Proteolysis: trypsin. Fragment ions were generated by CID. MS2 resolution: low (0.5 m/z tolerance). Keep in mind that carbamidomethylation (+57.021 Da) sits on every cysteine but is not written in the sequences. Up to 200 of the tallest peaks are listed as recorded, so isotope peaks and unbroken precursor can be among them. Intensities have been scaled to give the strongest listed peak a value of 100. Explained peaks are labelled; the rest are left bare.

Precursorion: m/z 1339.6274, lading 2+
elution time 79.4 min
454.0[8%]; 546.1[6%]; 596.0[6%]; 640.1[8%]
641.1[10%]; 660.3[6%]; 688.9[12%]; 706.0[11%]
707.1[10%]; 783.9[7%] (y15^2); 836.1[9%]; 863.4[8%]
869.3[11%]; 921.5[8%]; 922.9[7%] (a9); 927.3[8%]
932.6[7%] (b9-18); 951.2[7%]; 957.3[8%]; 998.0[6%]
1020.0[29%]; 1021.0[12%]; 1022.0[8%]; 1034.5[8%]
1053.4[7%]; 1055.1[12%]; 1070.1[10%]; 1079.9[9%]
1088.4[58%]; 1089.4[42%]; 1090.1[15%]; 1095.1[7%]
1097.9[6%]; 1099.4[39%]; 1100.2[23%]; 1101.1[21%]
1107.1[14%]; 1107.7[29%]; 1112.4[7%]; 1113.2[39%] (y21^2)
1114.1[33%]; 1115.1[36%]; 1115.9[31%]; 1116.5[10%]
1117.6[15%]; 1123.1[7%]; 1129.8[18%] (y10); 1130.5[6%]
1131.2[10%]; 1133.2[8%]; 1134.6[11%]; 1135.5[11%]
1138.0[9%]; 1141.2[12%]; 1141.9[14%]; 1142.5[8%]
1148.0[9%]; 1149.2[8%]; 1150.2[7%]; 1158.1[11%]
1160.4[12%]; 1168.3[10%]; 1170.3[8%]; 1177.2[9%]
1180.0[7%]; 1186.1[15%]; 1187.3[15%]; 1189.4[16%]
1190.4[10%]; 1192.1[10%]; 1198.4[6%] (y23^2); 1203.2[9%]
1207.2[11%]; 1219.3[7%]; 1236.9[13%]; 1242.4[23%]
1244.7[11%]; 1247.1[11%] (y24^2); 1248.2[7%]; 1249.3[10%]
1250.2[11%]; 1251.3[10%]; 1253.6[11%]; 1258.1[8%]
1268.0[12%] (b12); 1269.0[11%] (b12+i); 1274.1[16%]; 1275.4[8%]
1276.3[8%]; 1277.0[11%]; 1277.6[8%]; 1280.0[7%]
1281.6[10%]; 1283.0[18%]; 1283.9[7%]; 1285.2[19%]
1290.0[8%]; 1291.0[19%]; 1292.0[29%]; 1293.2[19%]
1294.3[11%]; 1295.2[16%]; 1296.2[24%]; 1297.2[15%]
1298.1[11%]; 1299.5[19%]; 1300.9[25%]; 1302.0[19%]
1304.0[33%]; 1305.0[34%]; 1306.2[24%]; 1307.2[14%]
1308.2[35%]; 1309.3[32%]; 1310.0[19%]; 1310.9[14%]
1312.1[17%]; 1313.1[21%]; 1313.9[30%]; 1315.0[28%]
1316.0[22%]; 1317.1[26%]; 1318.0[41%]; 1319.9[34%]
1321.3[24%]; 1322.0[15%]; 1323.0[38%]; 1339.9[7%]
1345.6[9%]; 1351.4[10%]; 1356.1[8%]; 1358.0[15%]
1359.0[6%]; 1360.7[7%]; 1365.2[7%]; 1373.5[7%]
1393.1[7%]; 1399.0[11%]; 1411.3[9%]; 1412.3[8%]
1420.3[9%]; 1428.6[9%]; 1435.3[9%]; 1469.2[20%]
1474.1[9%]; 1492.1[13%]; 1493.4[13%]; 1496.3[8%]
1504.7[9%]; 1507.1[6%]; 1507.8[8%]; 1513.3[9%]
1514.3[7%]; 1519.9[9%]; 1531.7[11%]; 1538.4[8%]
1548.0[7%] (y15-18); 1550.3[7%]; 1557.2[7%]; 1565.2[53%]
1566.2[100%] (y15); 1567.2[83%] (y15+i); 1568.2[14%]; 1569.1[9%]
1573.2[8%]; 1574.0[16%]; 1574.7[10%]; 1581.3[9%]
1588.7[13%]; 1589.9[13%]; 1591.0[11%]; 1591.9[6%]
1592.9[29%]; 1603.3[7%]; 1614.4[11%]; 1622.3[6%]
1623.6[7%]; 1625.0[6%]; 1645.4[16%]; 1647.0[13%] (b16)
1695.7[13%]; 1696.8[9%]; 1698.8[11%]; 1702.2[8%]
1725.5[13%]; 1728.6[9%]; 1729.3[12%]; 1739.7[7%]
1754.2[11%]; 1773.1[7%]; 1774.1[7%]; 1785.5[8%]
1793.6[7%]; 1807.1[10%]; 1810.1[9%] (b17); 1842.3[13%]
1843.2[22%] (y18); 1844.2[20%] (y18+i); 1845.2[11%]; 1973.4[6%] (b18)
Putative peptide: WPLGWPVGGYPGPQGPYYCGVGADK [65%]; else WPIGWPVGGYPGPQGPYYCGVGADK [20%]; else another sequence or form [15%]
Measured neutral mass: 2677.240 Da